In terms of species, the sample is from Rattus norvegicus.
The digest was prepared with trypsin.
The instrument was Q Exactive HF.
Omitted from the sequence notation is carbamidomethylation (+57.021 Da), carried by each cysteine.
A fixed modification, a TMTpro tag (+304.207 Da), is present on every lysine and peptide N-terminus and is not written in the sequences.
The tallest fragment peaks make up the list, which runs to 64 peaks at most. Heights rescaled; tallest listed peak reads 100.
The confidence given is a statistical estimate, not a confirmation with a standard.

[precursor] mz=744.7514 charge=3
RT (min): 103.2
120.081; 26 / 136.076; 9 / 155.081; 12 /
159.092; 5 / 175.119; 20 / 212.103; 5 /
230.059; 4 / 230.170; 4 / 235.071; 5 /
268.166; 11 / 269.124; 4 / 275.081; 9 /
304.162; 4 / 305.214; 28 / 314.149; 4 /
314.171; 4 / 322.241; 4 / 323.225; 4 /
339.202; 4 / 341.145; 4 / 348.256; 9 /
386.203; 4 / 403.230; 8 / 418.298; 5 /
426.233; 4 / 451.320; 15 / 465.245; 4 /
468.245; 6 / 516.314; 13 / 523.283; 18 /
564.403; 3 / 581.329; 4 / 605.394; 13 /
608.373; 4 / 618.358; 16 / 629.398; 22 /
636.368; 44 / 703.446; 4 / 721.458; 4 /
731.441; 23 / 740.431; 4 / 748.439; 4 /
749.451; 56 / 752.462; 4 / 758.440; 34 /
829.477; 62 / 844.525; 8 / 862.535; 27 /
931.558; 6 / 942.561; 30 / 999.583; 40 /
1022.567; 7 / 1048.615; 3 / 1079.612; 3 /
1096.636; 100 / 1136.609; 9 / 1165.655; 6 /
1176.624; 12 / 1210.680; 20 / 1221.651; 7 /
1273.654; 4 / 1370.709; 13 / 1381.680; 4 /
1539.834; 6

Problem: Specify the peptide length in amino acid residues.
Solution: The peptide is 16 residues long.

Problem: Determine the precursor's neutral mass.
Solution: Computed: 2231.232 Da. Method: (m/z − 1.00728) × 3.

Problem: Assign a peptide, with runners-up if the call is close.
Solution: W[+31.9898]LLLCNPGLAEIIVER
Assignment confidence: 90%

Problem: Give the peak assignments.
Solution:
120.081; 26 [?] / 136.076; 9 [?] / 155.081; 12 [int PG] /
159.092; 5 [W immonium] / 175.119; 20 [y1] / 212.103; 5 [int NP] /
230.059; 4 [?] / 230.170; 4 [?] / 235.071; 5 [?] /
268.166; 11 [int PGL] / 269.124; 4 [int NPG] / 275.081; 9 [int CN] /
304.162; 4 [y2] / 305.214; 28 [cleaved tag] / 314.149; 4 [?] /
314.171; 4 [int LAE] / 322.241; 4 [?] / 323.225; 4 [?] /
339.202; 4 [int PGLA] / 341.145; 4 [?] / 348.256; 9 [?] /
386.203; 4 [y3-17] / 403.230; 8 [y3] / 418.298; 5 [?] /
426.233; 4 [?] / 451.320; 15 [?] / 465.245; 4 [?] /
468.245; 6 [int PGLAE] / 516.314; 13 [y4] / 523.283; 18 [b1] /
564.403; 3 [?] / 581.329; 4 [int PGLAEI] / 605.394; 13 [?] /
608.373; 4 [a2] / 618.358; 16 [b2-18] / 629.398; 22 [y5] /
636.368; 44 [b2] / 703.446; 4 [?] / 721.458; 4 [a3] /
731.441; 23 [b3-18] / 740.431; 4 [y6-18] / 748.439; 4 [?] /
749.451; 56 [b3] / 752.462; 4 [?] / 758.440; 34 [y6] /
829.477; 62 [y7] / 844.525; 8 [b4-18] / 862.535; 27 [b4] /
931.558; 6 [?] / 942.561; 30 [y8] / 999.583; 40 [y9] /
1022.567; 7 [b5] / 1048.615; 3 [?] / 1079.612; 3 [y10-17] /
1096.636; 100 [y10] / 1136.609; 9 [b6] / 1165.655; 6 [?] /
1176.624; 12 [?] / 1210.680; 20 [y11] / 1221.651; 7 [?] /
1273.654; 4 [b8-17] / 1370.709; 13 [y12] / 1381.680; 4 [?] /
1539.834; 6 [?]

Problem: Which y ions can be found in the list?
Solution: y1, y2, y3, y4, y5, y6, y7, y8, y9, y10, y11 and y12.